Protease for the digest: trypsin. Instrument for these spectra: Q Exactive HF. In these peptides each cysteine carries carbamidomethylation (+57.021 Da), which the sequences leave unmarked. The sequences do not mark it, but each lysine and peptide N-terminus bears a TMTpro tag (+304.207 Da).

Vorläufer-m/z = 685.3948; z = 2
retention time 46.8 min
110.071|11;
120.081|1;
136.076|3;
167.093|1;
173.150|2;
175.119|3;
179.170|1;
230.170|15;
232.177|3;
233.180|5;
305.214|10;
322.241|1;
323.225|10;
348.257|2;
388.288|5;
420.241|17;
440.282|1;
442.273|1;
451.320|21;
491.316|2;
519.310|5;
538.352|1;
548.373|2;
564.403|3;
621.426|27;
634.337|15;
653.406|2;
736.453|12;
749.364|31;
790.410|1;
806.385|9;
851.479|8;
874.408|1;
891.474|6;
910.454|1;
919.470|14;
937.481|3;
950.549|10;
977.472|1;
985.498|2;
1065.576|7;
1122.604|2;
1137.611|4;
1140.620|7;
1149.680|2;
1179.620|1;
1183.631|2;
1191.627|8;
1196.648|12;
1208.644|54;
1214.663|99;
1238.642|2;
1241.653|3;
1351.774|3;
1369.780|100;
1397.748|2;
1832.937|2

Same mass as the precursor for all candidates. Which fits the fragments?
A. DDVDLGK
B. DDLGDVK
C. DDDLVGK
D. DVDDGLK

D, peptide DVDDGLK.

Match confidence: 99%
Matched peaks:
  305.214 intact tag
  420.241 b1
  451.320 y1
  491.316 a2
  519.310 b2
  564.403 y2
  621.426 y3
  634.337 b3
  736.453 y4
  749.364 b4
  806.385 b5
  851.479 y5
  891.474 a6
  919.470 b6
  950.549 y6
  1369.780 precursor